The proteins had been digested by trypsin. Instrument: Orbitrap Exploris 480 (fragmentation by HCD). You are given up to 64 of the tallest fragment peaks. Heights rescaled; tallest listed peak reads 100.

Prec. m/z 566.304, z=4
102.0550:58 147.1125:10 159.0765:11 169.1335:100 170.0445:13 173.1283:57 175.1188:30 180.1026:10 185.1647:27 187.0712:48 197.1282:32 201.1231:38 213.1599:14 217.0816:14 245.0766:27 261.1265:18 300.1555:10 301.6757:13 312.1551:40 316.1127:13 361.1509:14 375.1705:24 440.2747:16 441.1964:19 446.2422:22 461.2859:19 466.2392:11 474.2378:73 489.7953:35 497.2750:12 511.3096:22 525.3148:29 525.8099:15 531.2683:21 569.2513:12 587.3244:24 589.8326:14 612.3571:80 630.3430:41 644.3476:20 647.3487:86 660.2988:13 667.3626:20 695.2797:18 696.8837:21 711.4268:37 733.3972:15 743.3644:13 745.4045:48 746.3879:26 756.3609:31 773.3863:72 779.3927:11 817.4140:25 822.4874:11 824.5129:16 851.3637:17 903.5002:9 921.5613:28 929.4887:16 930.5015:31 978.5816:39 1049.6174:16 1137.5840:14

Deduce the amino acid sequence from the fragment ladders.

Precursor neutral mass is 2261.187 Da (m/z 566.304, charge state 4+).

Series: y; read from: C-terminus; start: water plus a proton (19.018):
y1 175.1188: +156.1010 = R
y3 440.2747: +265.1559 = a gap consistent with H + K
y4 511.3096: +71.0349 = A
y5 612.3571: +101.0475 = T
y6 711.4268: +99.0697 = V
y7 824.5129: +113.0861 = L/I
y8 921.5613: +97.0484 = P
y9 978.5816: +57.0203 = G
y10 1049.6174: +71.0358 = A
Gap from the last y ion to MH+: 1212.58 = a stretch of undetermined residues

Series: b; read from: N-terminus; start: a proton (1.007):
b2 261.1265: +260.1192 = a gap consistent with L/I + M(+15.99), or P + Y
b3 375.1705: +114.0440 = N
b4 474.2378: +99.0673 = V
b5 587.3244: +113.0866 = L/I
b6 644.3476: +57.0232 = G
b7 773.3863: +129.0387 = E

b 773.3863 plus y 1049.6174 differs from the neutral mass plus two protons by 440.20 = a stretch of undetermined residues

From these steps alone: <gap 260.1192>NVLGE<gap 440.20>AGPLVTA<gap 265.1559>R. I and L are not distinguished.

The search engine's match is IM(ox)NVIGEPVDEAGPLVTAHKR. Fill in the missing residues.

260.1192 = IM(ox) (calculated 260.119)
440.20 = PVDE (calculated 440.191)
265.1559 = HK (calculated 265.154)
Peptide mass: 2261.184 Da (calculated).

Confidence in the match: 99%
Peak identities: 175.1188 y(1) | 440.2747 y(3) | 511.3096 y(4) | 612.3571 y(5) | 711.4268 y(6) | 824.5129 y(7) | 921.5613 y(8) | 461.2859 y(8)^2 | 978.5816 y(9) | 489.7953 y(9)^2 | 1049.6174 y(10) | 525.3148 y(10)^2 | 589.8326 y(11)^2 | 647.3487 y(12)^2 | 696.8837 y(13)^2 | 745.4045 y(14)^2 | 497.2750 y(14)^3 | 261.1265 b(2) | 375.1705 b(3) | 474.2378 b(4) | 587.3244 b(5) | 644.3476 b(6) | 773.3863 b(7) | 197.1282 b(2)-CH4SO | 756.3609 b(7)-NH3 | 446.2422 a(4) | 159.0765 int GE-CO | 173.1283 int VT-CO | 185.1647 int VI-CO | 187.0712 int GE | 201.1231 int VT | 213.1599 int VI | 217.0816 int DE-CO | 245.0766 int DE | 300.1555 int IGE | 312.1551 int PVD | 316.1127 int DEA | 361.1509 int M(ox)NV | 441.1964 int EPVD | 102.0550 immonium E